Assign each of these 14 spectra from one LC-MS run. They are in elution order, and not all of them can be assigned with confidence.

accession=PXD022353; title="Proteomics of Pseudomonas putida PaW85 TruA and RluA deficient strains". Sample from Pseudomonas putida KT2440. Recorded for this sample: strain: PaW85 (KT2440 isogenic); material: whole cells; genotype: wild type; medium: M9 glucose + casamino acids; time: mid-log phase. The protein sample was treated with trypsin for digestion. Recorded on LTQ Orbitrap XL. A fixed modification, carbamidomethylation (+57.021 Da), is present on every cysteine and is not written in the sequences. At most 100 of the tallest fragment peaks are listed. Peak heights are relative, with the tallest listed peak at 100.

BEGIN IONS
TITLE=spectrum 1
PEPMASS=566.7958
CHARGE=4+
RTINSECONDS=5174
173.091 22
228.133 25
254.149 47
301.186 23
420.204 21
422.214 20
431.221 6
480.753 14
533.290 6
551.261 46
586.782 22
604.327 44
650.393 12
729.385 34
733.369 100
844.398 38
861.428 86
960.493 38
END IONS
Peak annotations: y3 +PGK (301.19) | y6 +VLH (650.39) | b3 +RHH (431.22) | b10^2 (551.26) | b11^2 +A (586.78)
Leading candidate: RHHEAIGQGDALNDVVLHPGK isolated at M+1, 70%; or RHHEAIGQGDALN[Deamidated]DVVLHPGK, 10%; or none of these, 20%
Either deamidation, or the instrument picked a heavier isotope.
Observed mass: 2263.154 Da (M+1 peak)

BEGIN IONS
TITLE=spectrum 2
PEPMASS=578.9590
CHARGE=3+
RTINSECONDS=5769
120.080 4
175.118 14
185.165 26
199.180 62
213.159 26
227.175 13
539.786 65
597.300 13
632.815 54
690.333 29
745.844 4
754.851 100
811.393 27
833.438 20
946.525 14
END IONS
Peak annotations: y1 +R (175.12) | y9^2 (539.79) | y10^2 +N[Deamidated] (597.30) | y11^2 +A (632.82) | y12^2 +D (690.33) | y13^2 +E (754.85) | y14^2 +I (811.39) | b2 +II (227.18) | y13-18^2 (745.84) | a2 (199.18) | int(VI-28) (185.17) | int(VI) (213.16)
Leading candidate: IIEDAN[Deamidated]GYRDEVIAR, 98%
Mods: deamidation on N6 | Precursor error: -1.9 ppm | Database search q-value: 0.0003 | Organism: Pseudomonas putida | Observed mass: 1733.855 Da

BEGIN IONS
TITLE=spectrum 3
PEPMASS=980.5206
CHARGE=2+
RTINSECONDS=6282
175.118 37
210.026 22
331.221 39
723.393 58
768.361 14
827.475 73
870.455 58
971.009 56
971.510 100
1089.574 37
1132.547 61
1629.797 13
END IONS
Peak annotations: y1 +R (175.12) | y2 +R (331.22) | y7 (827.48) | y9 +FD (1089.57) | y12^2 +KID (723.39) | b8 (870.46) | b10 +FD (1132.55) | precursor-18^2 (971.01) | precursor-17^2 (971.51)
Leading candidate: LGEVDKIDFDGVKPDRR isolated at M+1, 90%
Mods: none | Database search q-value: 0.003 | Organism: Pseudomonas putida | Observed mass: 1959.027 Da (M+1 peak)

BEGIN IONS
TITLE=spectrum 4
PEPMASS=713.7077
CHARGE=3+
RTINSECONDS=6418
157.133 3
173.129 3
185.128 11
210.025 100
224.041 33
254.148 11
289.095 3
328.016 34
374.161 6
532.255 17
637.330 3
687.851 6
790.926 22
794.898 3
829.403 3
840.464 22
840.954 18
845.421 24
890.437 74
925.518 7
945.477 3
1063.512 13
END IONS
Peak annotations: y8 (840.46) | y15^2 (790.93) | y18^2 +GLV (925.52) | b3 +CGA (289.10) | b18^2 (890.44)
Leading candidate: CGAGLVSVATRPEHVSASLAR isolated at M+1, 55%; or none of these, 45%
Observed mass: 2138.101 Da (M+1 peak)

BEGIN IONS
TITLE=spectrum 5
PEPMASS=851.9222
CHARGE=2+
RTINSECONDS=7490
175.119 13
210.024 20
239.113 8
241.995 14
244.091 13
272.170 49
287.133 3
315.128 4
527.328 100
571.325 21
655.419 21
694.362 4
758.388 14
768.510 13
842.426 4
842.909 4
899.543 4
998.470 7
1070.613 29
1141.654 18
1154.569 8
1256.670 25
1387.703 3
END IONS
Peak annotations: y1 +R (175.12) | y5 (527.33) | y6 +K (655.42) | y7 +L (768.51) | y8 +M (899.54) | y10 +GN (1070.61) | y11 +A (1141.65) | y11^2 (571.33) | y12 +D (1256.67) | y13 +M (1387.70) | y13^2 (694.36) | y15^2 +GA (758.39) | b3 +GEG (244.09) | b4 +A (315.13) | a4 (287.13) | precursor-18^2 (842.43) | precursor-17^2 (842.91)
Leading candidate: GEGAMDAGNMLKPALAR isolated at M+1, 99%
Mods: none | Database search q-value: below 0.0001 | Organism: Pseudomonas putida | Observed mass: 1701.830 Da (M+1 peak)

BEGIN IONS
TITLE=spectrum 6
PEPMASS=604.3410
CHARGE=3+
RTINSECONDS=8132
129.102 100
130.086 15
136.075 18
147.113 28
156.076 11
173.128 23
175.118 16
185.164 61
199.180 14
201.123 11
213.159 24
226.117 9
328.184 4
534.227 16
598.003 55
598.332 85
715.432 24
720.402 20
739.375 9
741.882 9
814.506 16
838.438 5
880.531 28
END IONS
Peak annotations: y1 +K (147.11) | y6 (715.43) | y7 +V (814.51) | y13^2 (720.40) | b7 (739.38) | y1-18 (129.10) | y1-17 (130.09) | b4-17^2 (226.12) | precursor-18^3 (598.00) | precursor-17^3 (598.33) | int(VL-28) (185.16) | int(VL) (213.16)
Leading candidate: QNKPAEAEKVLNELVK isolated at M+1, 50%; or QNKPAEAEKVLNDLLK isolated at M+1, 40%
More than one sequence is compatible with the scan.
Observed mass: 1810.001 Da (M+1 peak)

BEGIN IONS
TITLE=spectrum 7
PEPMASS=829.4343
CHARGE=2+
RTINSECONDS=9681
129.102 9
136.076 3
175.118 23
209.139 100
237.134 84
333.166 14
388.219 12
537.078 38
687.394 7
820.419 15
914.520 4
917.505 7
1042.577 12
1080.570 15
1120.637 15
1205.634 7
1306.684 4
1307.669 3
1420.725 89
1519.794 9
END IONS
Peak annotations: y1 +R (175.12) | y5 (687.39) | y7 +QV (914.52) | y8 +Q (1042.58) | y9 +Y (1205.63) | y10 +T (1306.68) | y11 +N (1420.73) | y12 +V (1519.79) | b2 +HV (237.13) | b3-18 (333.17) | a2 (209.14) | precursor-17^2 (820.42) | Imm-Y (136.08)
Leading candidate: HVNTYQQVWNLVR isolated at M+1, 95%
Mods: none | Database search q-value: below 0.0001 | Organism: Pseudomonas putida | Observed mass: 1656.854 Da (M+1 peak)

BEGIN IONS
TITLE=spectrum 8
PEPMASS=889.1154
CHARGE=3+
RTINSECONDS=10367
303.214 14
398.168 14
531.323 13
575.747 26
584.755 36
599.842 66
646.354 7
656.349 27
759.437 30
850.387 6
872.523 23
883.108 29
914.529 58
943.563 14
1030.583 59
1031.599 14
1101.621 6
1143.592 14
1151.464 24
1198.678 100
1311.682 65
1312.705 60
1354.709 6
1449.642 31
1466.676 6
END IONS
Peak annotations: y2 +RK (303.21) | y4 +ID (531.32) | y5 +D (646.35) | y6 +L (759.44) | y7 +I (872.52) | y8 +A (943.56) | y9 +S (1030.58) | y10 +A (1101.62) | y11 +P (1198.68) | y11^2 (599.84) | y12 +N (1312.71) | b12^2 (584.76) | b15 +LAN (1466.68) | b9-17 (850.39) | b12-17 (1151.46) | b12-18^2 (575.75) | b15-17 (1449.64) | precursor-17^3 (883.11)
Leading candidate: QMGATHAAVADDLANPASAILDIDRK isolated at M+1, 80%; or QMGATHAAVADDLAN[Deamidated]PASAILDIDRK, 10%
Either deamidation, or the instrument picked a heavier isotope.
Organism: Pseudomonas putida | Observed mass: 2664.324 Da (M+1 peak)

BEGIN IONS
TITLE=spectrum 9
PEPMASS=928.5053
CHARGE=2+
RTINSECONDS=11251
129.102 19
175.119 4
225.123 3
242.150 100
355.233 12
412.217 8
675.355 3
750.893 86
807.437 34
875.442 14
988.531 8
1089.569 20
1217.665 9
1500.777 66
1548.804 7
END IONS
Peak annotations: y1 +R (175.12) | y6 (675.36) | y8 +AE (875.44) | y9 +L (988.53) | y10 +T (1089.57) | y11 +K (1217.67) | y14 +PAD (1500.78) | y14^2 (750.89) | y15^2 +L (807.44) | b2 +LQ (242.15) | b3 +L (355.23) | b2-17 (225.12) | int(PADK) (412.22)
Leading candidate: LQLPADKTLAELSGGWR isolated at M+1, 99%
Mods: none | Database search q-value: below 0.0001 | Organism: Pseudomonas putida | Observed mass: 1854.996 Da (M+1 peak)

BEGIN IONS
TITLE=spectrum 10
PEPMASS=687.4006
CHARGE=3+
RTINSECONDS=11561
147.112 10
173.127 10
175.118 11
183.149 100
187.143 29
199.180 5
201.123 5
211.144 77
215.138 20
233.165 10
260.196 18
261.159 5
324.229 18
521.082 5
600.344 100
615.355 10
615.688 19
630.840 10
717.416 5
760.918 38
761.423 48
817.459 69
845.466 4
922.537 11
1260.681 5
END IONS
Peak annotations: y1 +K (147.11) | y2 +L (260.20) | y7 (717.42) | y12 (1260.68) | y12^2 (630.84) | y14^2 +FL (760.92) | y15^2 +I (817.46) | y17^2 +PI (922.54) | y17^3 (615.36) | b2 +LT (215.14) | a2 (187.14) | int(PII) (324.23) | y17^3 iso1 (615.69) | y14^2 iso1 (761.42)
Leading candidate: LTPIIFLTANEKSEAAVLK isolated at M+2, 90%
Mods: none | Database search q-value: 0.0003 | Organism: Pseudomonas putida | Observed mass: 2059.180 Da (M+2 peak)

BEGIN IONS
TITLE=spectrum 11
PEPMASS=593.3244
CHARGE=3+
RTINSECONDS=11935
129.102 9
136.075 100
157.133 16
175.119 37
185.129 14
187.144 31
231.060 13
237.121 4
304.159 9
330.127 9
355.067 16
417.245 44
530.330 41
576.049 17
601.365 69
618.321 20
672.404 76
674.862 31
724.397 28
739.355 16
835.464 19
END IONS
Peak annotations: y1 +R (175.12) | y2 +E (304.16) | y3 +L (417.25) | y4 +L (530.33) | y5 +A (601.37) | y6 +A (672.40) | y7 +Y (835.46) | b2 +LA (185.13) | a2 (157.13) | Imm-Y (136.08)
Leading candidate: LAPTGTLGETYAALLER isolated at M+2, 99%
Mods: none | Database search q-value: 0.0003 | Organism: Pseudomonas putida | Observed mass: 1776.951 Da (M+2 peak)

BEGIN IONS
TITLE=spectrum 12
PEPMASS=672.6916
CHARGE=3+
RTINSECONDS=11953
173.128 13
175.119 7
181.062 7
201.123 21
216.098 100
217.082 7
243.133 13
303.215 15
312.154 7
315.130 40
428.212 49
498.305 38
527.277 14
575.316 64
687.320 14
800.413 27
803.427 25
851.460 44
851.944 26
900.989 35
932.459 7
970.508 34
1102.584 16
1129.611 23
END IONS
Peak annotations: y1 +R (175.12) | y5 (575.32) | y7 +EV (803.43) | y8 +E (932.46) | y10 +GI (1102.58) | b5 (687.32) | b6 +L (800.41) | b8 +LG (970.51)
Leading candidate: TRDWQLLGIEEVGETLR isolated at M+1, 99%
Mods: none | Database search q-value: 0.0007 | Organism: Pseudomonas putida | Observed mass: 2015.053 Da (M+1 peak)

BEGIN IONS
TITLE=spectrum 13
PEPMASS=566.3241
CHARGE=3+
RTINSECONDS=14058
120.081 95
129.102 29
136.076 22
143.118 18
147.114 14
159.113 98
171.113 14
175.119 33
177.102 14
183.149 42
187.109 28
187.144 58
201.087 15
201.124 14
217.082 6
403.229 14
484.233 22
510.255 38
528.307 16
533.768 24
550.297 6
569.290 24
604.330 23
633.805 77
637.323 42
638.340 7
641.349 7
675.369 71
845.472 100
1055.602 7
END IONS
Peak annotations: y1 +K (147.11) | y5 (604.33) | y6 +A (675.37) | y8 +GL (845.47) | y10 +PI (1055.60) | y10^2 (528.31) | b2 +EA (201.09) | b6 (641.35) | y1-18 (129.10) | b5-18 (510.26)
Leading candidate: EAVIDLPIGLAEQLSK isolated at M+1, 90%
Mods: none | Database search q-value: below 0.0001 | Organism: Pseudomonas putida | Observed mass: 1695.950 Da (M+1 peak)

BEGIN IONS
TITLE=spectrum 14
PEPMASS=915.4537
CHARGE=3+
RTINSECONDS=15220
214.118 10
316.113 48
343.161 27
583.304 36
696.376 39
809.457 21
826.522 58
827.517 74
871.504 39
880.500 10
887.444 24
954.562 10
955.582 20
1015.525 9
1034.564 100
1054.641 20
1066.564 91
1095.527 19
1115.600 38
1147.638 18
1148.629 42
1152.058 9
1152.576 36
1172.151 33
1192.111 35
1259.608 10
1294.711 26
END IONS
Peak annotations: y4 (583.30) | y5 +L (696.38) | y6 +I (809.46) | y7 +A (880.50) | y9 +GE (1066.56) | y19^2 (1015.53) | y20^2 +C (1095.53) | y21^2 +L (1152.06) | b4 (343.16) | y10-18 (1147.64) | y10-17 (1148.63)
Leading candidate: AGVDVLCFGGTKN[Deamidated]GMAVGEAILFFNR, 75%; or none of these, 25%
Observed mass: 2743.339 Da